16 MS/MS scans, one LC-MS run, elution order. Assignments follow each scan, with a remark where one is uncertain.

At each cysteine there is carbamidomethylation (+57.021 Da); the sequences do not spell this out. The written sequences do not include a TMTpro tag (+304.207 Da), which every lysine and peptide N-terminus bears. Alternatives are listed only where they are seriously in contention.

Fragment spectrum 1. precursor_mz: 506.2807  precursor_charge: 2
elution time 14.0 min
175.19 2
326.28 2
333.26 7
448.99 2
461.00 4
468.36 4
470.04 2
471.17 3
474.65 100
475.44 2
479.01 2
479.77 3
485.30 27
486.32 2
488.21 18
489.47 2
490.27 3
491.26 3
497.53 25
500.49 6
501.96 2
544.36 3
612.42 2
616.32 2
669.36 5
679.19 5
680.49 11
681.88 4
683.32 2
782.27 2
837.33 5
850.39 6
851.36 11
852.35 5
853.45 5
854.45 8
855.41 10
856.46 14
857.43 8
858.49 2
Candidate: YGSGPAR
Posterior probability: 0.60
Competing matches: -
Assignments:
| m/z | ion |
|---|---|
| 497.53 | parent-H2O++ |
| 837.33 | b6+ |
| 669.36 | b4+ |
| 468.36 | b1+ |
| 544.36 | y6+ |
| 175.19 | y1+ |

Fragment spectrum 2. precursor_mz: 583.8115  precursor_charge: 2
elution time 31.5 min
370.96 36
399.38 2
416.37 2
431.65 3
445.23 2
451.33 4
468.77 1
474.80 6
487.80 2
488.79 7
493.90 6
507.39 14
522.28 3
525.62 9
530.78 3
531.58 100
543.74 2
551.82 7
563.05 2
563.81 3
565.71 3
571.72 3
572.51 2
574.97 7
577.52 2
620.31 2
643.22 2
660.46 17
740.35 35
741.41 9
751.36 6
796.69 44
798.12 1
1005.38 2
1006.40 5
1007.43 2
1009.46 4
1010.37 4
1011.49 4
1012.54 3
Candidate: SDIMPSGR
Posterior probability: 0.90
Competing matches: -
Mods: only the fixed ones
Formula: C42[13C]7H84N12[15N]2O16S
Precursor mass error: -0.1 ppm
Share of listed intensity explained: 12%
Protein match: Pumilio homolog 2 (PUM2, Q8TB72)
Species: Homo sapiens
Assignments:
| m/z | ion |
|---|---|
| 660.46 | y6+ |
| 507.39 | b2+ |
| 574.97 | parent-H2O++ |
| 751.36 | b4+ |

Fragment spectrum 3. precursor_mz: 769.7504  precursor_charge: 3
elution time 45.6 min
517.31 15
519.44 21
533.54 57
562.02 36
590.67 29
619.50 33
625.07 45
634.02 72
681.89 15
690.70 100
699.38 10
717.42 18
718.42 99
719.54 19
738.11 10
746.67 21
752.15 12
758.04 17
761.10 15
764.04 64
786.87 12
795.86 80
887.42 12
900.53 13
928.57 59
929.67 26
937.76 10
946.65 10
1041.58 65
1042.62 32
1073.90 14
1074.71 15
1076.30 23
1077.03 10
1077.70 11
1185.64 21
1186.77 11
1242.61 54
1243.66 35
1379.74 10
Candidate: GEQVPLHGGSPQVTVTGPSR
Posterior probability: 0.99
Competing matches: -
Mods: only the fixed ones
Formula: C93[13C]7H164N28[15N]2O32
Precursor mass error: -0.4 ppm
Share of listed intensity explained: 84%
Protein match: MLX-interacting protein (MLXIP, Q9HAP2)
Species: Homo sapiens
Assignments:
| m/z | ion |
|---|---|
| 690.70 | y14++ |
| 718.42 | b4+ |
| 795.86 | b13++ or y16++ |
| 634.02 | b10++ |
| 1041.58 | y10+ |
| 764.04 | parent-H2O+++ |
| 928.57 | b6+ |
| 533.54 | b7++ |
| 1242.61 | y13+ |
| 625.07 | b10-H2O++ |
| 562.02 | b8++ |
| 1243.66 | y13+ M+1 |
| 619.50 | b3+ |
| 1042.62 | y10+ M+1 |
| 590.67 | b9++ |
| 929.67 | b6+ M+1 |
| 1185.64 | y12+ |
| 746.67 | b12++ or y15++ |
| 719.54 | b4+ M+1 |
| 717.42 | y7+ |
| 517.31 | y5+ |
| 1186.77 | y12+ M+1 |
| 937.76 | b16-H2O++ |
| 946.65 | b16++ |
| 1379.74 | y14+ |
| 699.38 | y7-H2O+ |

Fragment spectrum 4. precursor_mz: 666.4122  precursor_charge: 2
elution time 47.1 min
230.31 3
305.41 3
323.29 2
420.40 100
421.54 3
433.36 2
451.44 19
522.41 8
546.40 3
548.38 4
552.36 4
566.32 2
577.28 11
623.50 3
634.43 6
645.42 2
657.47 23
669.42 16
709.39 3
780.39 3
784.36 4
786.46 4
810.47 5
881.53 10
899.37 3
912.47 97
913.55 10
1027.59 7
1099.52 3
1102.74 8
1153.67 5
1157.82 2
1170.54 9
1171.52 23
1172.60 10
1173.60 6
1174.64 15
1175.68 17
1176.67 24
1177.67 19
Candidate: GALYATK
Posterior probability: 0.90
Competing matches: -
Mods: only the fixed ones
Formula: C49[13C]14H104N10[15N]4O16
Precursor mass error: -0.6 ppm
Share of listed intensity explained: 14%
Protein match: Tetratricopeptide repeat protein 14 (TTC14, Q96N46)
Species: Homo sapiens
Assignments:
| m/z | ion |
|---|---|
| 657.47 | parent-H2O++ |
| 451.44 | y1+ |
| 881.53 | b6+ |
| 552.36 | y2+ |
| 786.46 | y4+ |
| 623.50 | y3+ |
| 546.40 | b3+ |
| 709.39 | b4+ |
| 780.39 | b5+ |

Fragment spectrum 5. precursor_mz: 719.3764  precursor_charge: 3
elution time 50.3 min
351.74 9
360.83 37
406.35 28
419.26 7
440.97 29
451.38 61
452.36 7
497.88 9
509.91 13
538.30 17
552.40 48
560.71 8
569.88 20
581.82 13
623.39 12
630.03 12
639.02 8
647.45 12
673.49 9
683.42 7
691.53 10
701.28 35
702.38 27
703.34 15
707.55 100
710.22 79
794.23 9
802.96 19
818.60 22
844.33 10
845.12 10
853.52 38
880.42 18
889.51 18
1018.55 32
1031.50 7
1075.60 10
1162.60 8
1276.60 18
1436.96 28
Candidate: TPSLDAEGSNCPATK
Posterior probability: 0.99
Competing matches: -
Mods: only the fixed ones
Formula: C78[13C]14H152N20[15N]4O32S
Precursor mass error: -0.1 ppm
Share of listed intensity explained: 67%
Protein match: Agrin (AGRN, O00468)
Species: Homo sapiens
Assignments:
| m/z | ion |
|---|---|
| 710.22 | b11-H2O++ |
| 451.38 | y1+ |
| 552.40 | y2+ |
| 853.52 | b14++ |
| 360.83 | y4++ |
| 1018.55 | b7+ |
| 440.97 | y5++ |
| 406.35 | b1+ |
| 818.60 | b5+ or y13-H2O++ |
| 569.88 | y8++ |
| 802.96 | b13++ |
| 889.51 | b6+ |
| 1276.60 | b10+ |
| 880.42 | y5+ |
| 538.30 | b8++ |
| 581.82 | b9++ |
| 509.91 | b7++ |
| 630.03 | b10-H2O++ |
| 623.39 | y3+ |
| 844.33 | b14-H2O++ |
| 1075.60 | b8+ |
| 497.88 | y6++ |
| 1162.60 | b9+ |
| 639.02 | b10++ |
| 452.36 | y1+ M+1 |

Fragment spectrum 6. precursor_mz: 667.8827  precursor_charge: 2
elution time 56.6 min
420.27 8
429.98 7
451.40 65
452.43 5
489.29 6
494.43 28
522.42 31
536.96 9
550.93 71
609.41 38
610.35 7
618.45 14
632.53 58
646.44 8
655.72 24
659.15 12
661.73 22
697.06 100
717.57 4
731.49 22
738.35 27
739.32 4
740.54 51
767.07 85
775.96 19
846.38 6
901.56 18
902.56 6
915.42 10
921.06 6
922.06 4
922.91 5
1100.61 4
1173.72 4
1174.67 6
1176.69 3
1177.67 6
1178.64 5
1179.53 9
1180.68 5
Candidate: DALLETVNR
Posterior probability: 0.90
Competing matches: -
Mods: only the fixed ones
Formula: C51[13C]7H100N14[15N]2O19
Precursor mass error: -1.3 ppm
Share of listed intensity explained: 10%
Protein match: GRIP and coiled-coil domain-containing protein 2 (GCC2, Q8IWJ2)
Species: Homo sapiens
Assignments:
| m/z | ion |
|---|---|
| 731.49 | y6+ |
| 618.45 | y5+ |
| 659.15 | parent-H2O++ |
| 915.42 | y8+ |
| 420.27 | b1+ |
| 846.38 | b5+ |
| 489.29 | y4+ |
| 717.57 | b4+ |

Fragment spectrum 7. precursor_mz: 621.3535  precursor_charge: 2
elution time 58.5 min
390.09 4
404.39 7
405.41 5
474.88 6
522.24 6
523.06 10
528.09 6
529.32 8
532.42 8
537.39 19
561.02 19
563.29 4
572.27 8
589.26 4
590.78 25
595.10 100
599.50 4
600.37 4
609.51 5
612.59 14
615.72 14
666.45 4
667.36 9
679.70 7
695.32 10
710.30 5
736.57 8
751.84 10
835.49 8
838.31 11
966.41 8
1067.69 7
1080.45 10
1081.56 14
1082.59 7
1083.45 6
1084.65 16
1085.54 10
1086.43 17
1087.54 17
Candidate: VQFGVMTR
Posterior probability: 0.90
Competing matches: -
Mods: only the fixed ones
Formula: C49[13C]7H93N13[15N]2O14S
Precursor mass error: +0.1 ppm
Share of listed intensity explained: 17%
Protein match: Hepatocyte growth factor-regulated tyrosine kinase substrate (HGS, O14964)
Species: Homo sapiens
Assignments:
| m/z | ion |
|---|---|
| 612.59 | parent-H2O++ |
| 838.31 | y7+ |
| 532.42 | b2+ |
| 736.57 | b4+ |
| 835.49 | b5+ |
| 966.41 | b6+ |
| 404.39 | b1+ |
| 1067.69 | b7+ |
| 710.30 | y6+ |
| 563.29 | y5+ |

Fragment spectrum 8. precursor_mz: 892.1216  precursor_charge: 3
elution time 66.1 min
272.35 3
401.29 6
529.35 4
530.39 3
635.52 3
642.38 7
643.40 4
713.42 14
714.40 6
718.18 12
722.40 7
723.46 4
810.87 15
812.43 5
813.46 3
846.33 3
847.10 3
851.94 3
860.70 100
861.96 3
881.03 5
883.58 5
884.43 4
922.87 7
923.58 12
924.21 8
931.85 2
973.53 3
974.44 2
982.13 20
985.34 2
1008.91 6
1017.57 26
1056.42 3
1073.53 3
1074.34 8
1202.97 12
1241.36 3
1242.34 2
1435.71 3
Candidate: ASTASPCNNNINAATAVALQEPR
Posterior probability: 0.90
Competing matches: -
Mods: only the fixed ones
Formula: C104[13C]7H185N33[15N]2O39S
Precursor mass error: -1.3 ppm
Share of listed intensity explained: 28%
Protein match: La-related protein 4 (LARP4, Q71RC2)
Species: Homo sapiens
Assignments:
| m/z | ion |
|---|---|
| 810.87 | b13++ |
| 713.42 | y6+ |
| 718.18 | b11++ |
| 642.38 | y5+ |
| 722.40 | b5+ |
| 401.29 | y3+ |
| 714.40 | y6+ M+1 |
| 883.58 | y8+ |
| 812.43 | y7+ |
| 529.35 | y4+ |
| 884.43 | y8+ M+1 |
| 635.52 | b4+ |
| 1073.53 | b19++ |
| 813.46 | y7+ M+1 |
| 272.35 | y2+ |

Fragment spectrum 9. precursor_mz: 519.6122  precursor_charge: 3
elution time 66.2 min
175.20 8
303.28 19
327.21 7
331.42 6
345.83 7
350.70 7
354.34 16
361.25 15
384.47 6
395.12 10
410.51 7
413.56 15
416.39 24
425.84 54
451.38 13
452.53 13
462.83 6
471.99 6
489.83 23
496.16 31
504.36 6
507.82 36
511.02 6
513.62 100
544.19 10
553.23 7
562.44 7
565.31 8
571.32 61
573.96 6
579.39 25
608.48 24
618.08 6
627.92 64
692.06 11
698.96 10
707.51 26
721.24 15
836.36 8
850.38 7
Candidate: SSELEQYLQR
Posterior probability: 0.99
Competing matches: -
Mods: only the fixed ones
Formula: C61[13C]7H110N16[15N]2O23
Precursor mass error: -1.2 ppm
Share of listed intensity explained: 67%
Protein match: Switch-associated protein 70 (SWAP70, Q9UH65)
Species: Homo sapiens
Assignments:
| m/z | ion |
|---|---|
| 513.62 | parent-H2O+++ |
| 627.92 | b8++ |
| 571.32 | b7++ |
| 425.84 | b5++ |
| 707.51 | y5+ |
| 579.39 | y4+ |
| 416.39 | y3+ |
| 608.48 | b3+ |
| 489.83 | b6++ |
| 303.28 | y2+ |
| 354.34 | y5++ |
| 361.25 | b4++ |
| 451.38 | a2+ |
| 692.06 | b9++ |
| 836.36 | y6+ |
| 175.20 | y1+ |
| 850.38 | b5+ |

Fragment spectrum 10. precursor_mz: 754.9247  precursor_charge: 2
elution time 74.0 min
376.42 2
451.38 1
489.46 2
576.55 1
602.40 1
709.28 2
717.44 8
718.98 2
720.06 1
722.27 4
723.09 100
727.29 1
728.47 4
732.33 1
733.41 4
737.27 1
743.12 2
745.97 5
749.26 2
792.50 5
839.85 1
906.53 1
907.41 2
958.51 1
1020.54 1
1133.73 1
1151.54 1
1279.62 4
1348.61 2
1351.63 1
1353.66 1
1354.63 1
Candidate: ALLDQLM[Oxidation]GTAR
Posterior probability: 0.90
Competing matches: -
Mods: oxidation on M7
Formula: C58[13C]7H114N16[15N]2O20S
Precursor mass error: -0.3 ppm
Share of listed intensity explained: 11%
Protein match: Putative RNA-binding protein Luc7-like 1 (LUC7L, Q9NQ29)
Species: Homo sapiens
Assignments:
| m/z | ion |
|---|---|
| 717.44 | b4+ |
| 745.97 | parent-H2O++ |
| 792.50 | y7+ |

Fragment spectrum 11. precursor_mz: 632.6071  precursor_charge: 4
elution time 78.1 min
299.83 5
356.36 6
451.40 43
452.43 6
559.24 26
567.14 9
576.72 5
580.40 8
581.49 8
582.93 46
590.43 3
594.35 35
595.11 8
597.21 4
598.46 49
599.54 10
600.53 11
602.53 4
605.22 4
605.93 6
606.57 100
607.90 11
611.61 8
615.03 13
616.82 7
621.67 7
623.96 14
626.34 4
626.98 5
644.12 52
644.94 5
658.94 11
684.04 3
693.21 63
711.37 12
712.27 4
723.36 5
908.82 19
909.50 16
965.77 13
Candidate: TSFDKPDQM[Oxidation]AALFK
Posterior probability: 0.90
Competing matches: -
Mods: oxidation on M9
Formula: C96[13C]21H186N20[15N]6O32S
Precursor mass error: +0.8 ppm
Share of listed intensity explained: 31%
Protein match: Nck-associated protein 1 (NCKAP1, Q9Y2A7)
Species: Homo sapiens
Assignments:
| m/z | ion |
|---|---|
| 598.46 | y2+ |
| 451.40 | y1+ |
| 594.35 | b5++ |
| 908.82 | b11++ |
| 965.77 | b12++ |
| 711.37 | y3+ |
| 599.54 | y2+ M+1 |
| 580.40 | y2-H2O+ |
| 452.43 | y1+ M+1 |
| 356.36 | y3++ |
| 299.83 | y2++ |
| 712.27 | y3+ M+1 |

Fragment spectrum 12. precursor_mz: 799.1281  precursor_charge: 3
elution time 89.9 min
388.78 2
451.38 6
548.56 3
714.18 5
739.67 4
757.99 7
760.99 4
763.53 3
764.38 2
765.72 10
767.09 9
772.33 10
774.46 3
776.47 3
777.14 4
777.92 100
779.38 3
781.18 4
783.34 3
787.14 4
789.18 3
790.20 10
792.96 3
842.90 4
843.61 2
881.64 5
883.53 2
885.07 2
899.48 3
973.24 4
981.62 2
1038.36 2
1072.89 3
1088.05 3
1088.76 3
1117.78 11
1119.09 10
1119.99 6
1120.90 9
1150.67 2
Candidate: QAYVDKLEELM[Oxidation]K
Posterior probability: 0.90
Competing matches: -
Mods: oxidation on M11
Formula: C89[13C]21H182N18[15N]6O31S
Precursor mass error: -1.1 ppm
Share of listed intensity explained: 11%
Protein match: Heat shock protein 105 kDa (HSPH1, Q92598)
Species: Homo sapiens
Assignments:
| m/z | ion |
|---|---|
| 757.99 | y7++ |
| 451.38 | y1+ |
| 881.64 | b5+ |
| 714.18 | b7++ |
| 842.90 | b9++ |
| 899.48 | b10++ |

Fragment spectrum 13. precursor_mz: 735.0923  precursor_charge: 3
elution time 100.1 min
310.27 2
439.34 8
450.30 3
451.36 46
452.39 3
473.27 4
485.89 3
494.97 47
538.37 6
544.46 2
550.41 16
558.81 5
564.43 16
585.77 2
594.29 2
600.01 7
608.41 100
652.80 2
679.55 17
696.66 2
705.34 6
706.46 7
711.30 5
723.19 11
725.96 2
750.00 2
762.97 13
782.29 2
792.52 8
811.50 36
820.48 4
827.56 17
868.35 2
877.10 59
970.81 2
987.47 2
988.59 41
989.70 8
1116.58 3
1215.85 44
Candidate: LNSYYGNVPVIEVK
Posterior probability: 0.99
Competing matches: -
Mods: only the fixed ones
Formula: C90[13C]14H165N19[15N]4O28
Precursor mass error: +0.2 ppm
Share of listed intensity explained: 77%
Protein match: Putative pre-mRNA-splicing factor ATP-dependent RNA helicase DHX32 (DHX32, Q7L7V1)
Species: Homo sapiens
Assignments:
| m/z | ion |
|---|---|
| 608.41 | b8++ |
| 877.10 | b13++ |
| 494.97 | y6++ |
| 451.36 | y1+ |
| 1215.85 | b8+ |
| 988.59 | y6+ |
| 679.55 | y3+ |
| 827.56 | b12++ or y12-H2O++ |
| 550.41 | y2+ |
| 762.97 | b11++ |
| 792.52 | y4+ |
| 989.70 | y6+ M+1 |
| 706.46 | b10++ |
| 558.81 | b7++ |
| 711.30 | y10++ |
| 452.39 | y1+ M+1 |
| 1116.58 | b7+ |

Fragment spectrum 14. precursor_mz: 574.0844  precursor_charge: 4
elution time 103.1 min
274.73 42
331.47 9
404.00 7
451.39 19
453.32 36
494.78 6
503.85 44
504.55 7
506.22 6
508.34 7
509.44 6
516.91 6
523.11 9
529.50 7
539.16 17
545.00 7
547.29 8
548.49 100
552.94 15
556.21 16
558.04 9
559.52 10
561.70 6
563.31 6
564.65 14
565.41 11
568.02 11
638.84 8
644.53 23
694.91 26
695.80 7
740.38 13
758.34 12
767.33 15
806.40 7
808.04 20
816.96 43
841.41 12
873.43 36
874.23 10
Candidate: VEGTDVTGIEEVVIPK
Posterior probability: 0.99
Competing matches: -
Mods: only the fixed ones
Formula: C90[13C]14H175N19[15N]4O33
Precursor mass error: +0.5 ppm
Share of listed intensity explained: 65%
Protein match: Small ribosomal subunit protein mS39 (PTCD3, Q96EY7)
Species: Homo sapiens
Assignments:
| m/z | ion |
|---|---|
| 548.49 | y2+ |
| 503.85 | b7++ |
| 816.96 | b13++ |
| 274.73 | y2++ |
| 453.32 | b6++ |
| 873.43 | b14++ |
| 694.91 | y10++ |
| 644.53 | y9++ or b10-H2O++ |
| 808.04 | b13-H2O++ |
| 451.39 | y1+ |
| 767.33 | b12++ |
| 559.52 | y7++ |
| 331.47 | y3++ |
| 806.40 | b5+ |
| 494.78 | y6++ |

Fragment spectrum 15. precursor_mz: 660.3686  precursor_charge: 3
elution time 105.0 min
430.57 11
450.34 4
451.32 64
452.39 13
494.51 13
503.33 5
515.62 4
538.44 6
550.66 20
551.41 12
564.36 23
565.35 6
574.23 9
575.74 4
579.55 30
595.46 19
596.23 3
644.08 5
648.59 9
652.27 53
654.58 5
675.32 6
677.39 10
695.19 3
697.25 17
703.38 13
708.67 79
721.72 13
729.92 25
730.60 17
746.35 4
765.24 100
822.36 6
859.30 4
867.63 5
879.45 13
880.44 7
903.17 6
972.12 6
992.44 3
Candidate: VDNLLQLGFTAQEAR
Posterior probability: 0.90
Competing matches: -
Mods: only the fixed ones
Formula: C81[13C]7H144N22[15N]2O27
Precursor mass error: +1.6 ppm
Share of listed intensity explained: 26%
Protein match: NEDD8 ultimate buster 1 (NUB1, Q9Y5A7)
Species: Homo sapiens
Assignments:
| m/z | ion |
|---|---|
| 579.55 | b8++ |
| 729.92 | b11-H2O++ |
| 550.66 | b7++ |
| 494.51 | b6++ |
| 703.38 | b10++ |
| 879.45 | y8+ |
| 574.23 | y5+ |
| 880.44 | y8+ M+1 |
| 675.32 | y6+ |
| 822.36 | y7+ |
| 903.17 | b14++ |
| 503.33 | y4+ |
| 867.63 | b13++ |
| 654.58 | parent-H2O+++ |
| 746.35 | b4+ |
| 992.44 | y9+ |

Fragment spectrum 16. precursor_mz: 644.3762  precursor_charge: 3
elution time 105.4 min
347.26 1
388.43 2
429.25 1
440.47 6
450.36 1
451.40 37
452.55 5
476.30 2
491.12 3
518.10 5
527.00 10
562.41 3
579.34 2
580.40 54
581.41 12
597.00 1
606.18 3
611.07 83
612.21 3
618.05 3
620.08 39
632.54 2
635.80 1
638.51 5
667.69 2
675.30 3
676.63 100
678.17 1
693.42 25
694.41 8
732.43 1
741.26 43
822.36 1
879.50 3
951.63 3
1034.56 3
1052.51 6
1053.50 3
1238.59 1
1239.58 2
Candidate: YLLQETWLEK
Posterior probability: 0.99
Competing matches: -
Mods: only the fixed ones
Formula: C79[13C]14H145N15[15N]4O24
Precursor mass error: +0.3 ppm
Share of listed intensity explained: 87%
Protein match: ERO1-like protein alpha (ERO1A, Q96HE7)
Species: Homo sapiens
Assignments:
| m/z | ion |
|---|---|
| 676.63 | b8++ |
| 611.07 | b7-H2O++ |
| 580.40 | y2+ |
| 741.26 | b9++ |
| 620.08 | b7++ |
| 451.40 | y1+ |
| 693.42 | y3+ |
| 527.00 | b6++ |
| 1052.51 | b6+ |
| 638.51 | parent-H2O+++ |
| 452.55 | y1+ M+1 |
| 562.41 | y2-H2O+ |
| 491.12 | y5++ |
| 1053.50 | b6+ M+1 |
| 879.50 | y4+ |
| 951.63 | b5+ |
| 1034.56 | b6-H2O+ |
| 1238.59 | b7+ |

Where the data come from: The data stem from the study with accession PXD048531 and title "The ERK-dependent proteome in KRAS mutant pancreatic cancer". Organism of origin: Homo sapiens. The study maps ERK-dependent protein and phosphosite changes in KRAS mutant pancreatic cancer cell lines treated with the selective ERK1/2 inhibitor SCH772984 or DMSO for 1 and 24 h. Each cell line forms one TMTpro 16-plex set (quadruplicates per condition and time), fractionated by high-pH reversed phase and analysed for global proteome and Fe-NTA/TiO2-enriched phosphoproteome. Sample details: material: cultured cells; health: pancreatic ductal adenocarcinoma (KRAS mutant); extract: total peptides (global proteome); multiplexed conditions: SCH772984 1 uM vs vehicle (DMSO), 1 h and 24 h; fraction: 16. Proteolysis was carried out with trypsin. Spectra were acquired by CID fragmentation; the instrument was Orbitrap Fusion Lumos. The fragment scans are low resolution (about ±0.5 m/z).